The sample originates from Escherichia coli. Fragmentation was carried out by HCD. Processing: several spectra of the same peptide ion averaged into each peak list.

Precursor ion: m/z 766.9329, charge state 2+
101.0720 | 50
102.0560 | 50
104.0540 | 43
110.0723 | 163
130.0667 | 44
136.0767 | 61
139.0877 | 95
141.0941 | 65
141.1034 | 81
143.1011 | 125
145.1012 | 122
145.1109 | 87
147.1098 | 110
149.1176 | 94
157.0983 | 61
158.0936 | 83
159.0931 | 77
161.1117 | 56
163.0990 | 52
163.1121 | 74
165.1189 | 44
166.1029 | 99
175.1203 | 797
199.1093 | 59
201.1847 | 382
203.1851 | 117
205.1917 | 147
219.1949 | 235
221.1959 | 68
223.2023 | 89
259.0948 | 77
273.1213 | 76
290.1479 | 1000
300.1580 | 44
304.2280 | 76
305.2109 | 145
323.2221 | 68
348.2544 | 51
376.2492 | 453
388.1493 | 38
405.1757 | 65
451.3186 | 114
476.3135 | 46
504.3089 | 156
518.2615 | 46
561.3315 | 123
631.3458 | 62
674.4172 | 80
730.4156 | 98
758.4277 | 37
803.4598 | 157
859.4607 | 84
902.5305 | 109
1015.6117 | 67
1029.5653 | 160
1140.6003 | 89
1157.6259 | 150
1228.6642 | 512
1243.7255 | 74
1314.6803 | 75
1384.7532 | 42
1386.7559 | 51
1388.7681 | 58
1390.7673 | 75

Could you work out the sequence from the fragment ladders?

A neutral mass of 1531.851 Da follows from the precursor at m/z 766.9329 with charge 2+.

Stepping through the y ions from the C-terminus, beginning from water plus a proton (19.018):
y1 175.1203: +156.1025 = R
y2 290.1479: +115.0276 = D
y3 405.1757: +115.0278 = D
y4 518.2615: +113.0858 = L/I
y5 631.3458: +113.0843 = L/I
y6 730.4156: +99.0698 = V
y7 859.4607: +129.0451 = E
y9 1029.5653: +170.1046 = a gap (could be A + V, or G + L/I, in either order)
y10 1157.6259: +128.0606 = Q
The gap from the last y ion to the whole peptide (MH+) is 375.23, which corresponds to A with the terminal +304.21

b ladder from the N-terminus, baseline proton = 1.007:
b1 376.2492: +375.2419 = A with the terminal +304.21
b2 504.3089: +128.0597 = Q
b3 561.3315: +57.0226 = G
b4 674.4172: +113.0857 = L/I
b5 803.4598: +129.0426 = E
b6 902.5305: +99.0707 = V
b7 1015.6117: +113.0812 = L/I
b9 1243.7255: +228.1138 = a gap (could be D + L/I, or E + V, in either order)
What is left from the last b ion to MH+ less water: 271.12 = a gap (could be D + R, in either order)

The match is [+304.2054]-AQGIEVLLDDR (calculated mass 1531.851 Da). The steps do not tell L from I, so the letters chosen there are not shown by the ladders.

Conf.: confident, 99%
Assignments: 101.0720: imm Q, 102.0560: imm E, 158.0936: y1-NH3, 175.1203: y1, 273.1213: y2-NH3, 290.1479: y2, 300.1580: internal-GIE, 305.2109: intact tag, 348.2544: a1, 376.2492: b1, 388.1493: y3-NH3, 405.1757: y3, 476.3135: a2, 504.3089: b2, 518.2615: y4, 561.3315: b3, 631.3458: y5, 674.4172: b4, 730.4156: y6, 758.4277: parent-NH3^2, 803.4598: b5, 859.4607: y7, 902.5305: b6, 1015.6117: b7, 1029.5653: y9, 1140.6003: y10-NH3, 1157.6259: y10, 1243.7255: b9